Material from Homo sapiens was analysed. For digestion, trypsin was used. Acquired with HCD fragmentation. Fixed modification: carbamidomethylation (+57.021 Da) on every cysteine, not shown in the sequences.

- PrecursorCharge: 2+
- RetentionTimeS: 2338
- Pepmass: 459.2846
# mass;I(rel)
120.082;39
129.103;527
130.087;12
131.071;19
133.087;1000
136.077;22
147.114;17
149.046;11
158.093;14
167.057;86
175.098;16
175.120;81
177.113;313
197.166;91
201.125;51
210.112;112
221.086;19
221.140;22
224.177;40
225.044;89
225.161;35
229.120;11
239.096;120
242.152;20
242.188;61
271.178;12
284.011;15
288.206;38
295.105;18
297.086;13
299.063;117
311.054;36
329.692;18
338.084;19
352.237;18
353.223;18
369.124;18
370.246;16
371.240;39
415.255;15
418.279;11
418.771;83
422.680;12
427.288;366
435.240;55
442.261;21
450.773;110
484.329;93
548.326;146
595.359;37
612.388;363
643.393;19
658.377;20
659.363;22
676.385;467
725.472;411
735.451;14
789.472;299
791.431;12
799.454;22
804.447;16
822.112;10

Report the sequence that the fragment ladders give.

The precursor ion at m/z 459.2846 carries charge 2+, so its neutral mass is 916.555 Da.

Starting from water plus a proton (19.018), the y series reads from the C-terminus:
y1 175.120: +156.102 = R
y2 288.206: +113.086 = L/I
y3 435.240: +147.034 = M(+15.99)
y4 548.326: +113.086 = L/I
y5 676.385: +128.059 = Q
y6 789.472: +113.087 = L/I
What is left from the last y ion to MH+: 128.09 = K

b-ion series, N-terminus onward, starting at 1.007 (a proton):
b2 242.188: +241.181 = a gap that could be K + L/I
b3 370.246: +128.058 = Q

The matched peptide is KLQLM[+15.9949]LR, calculated mass 916.553 Da. Caveat: nothing in these steps tells L from I.

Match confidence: probable
Labelled peaks:
158.093 → y1-NH3
175.120 → y1
224.177 → b2-H2O
225.161 → b2-NH3
242.188 → b2
271.178 → y2-NH3
288.206 → y2
352.237 → b3-H2O
353.223 → b3-NH3
370.246 → b3
371.240 → y3-CH4SO
427.288 → prec-CH4SO 2+
435.240 → y3
450.773 → prec-NH3 2+
484.329 → y4-CH4SO
548.326 → y4
612.388 → y5-CH4SO
659.363 → y5-NH3
676.385 → y5
725.472 → y6-CH4SO
789.472 → y6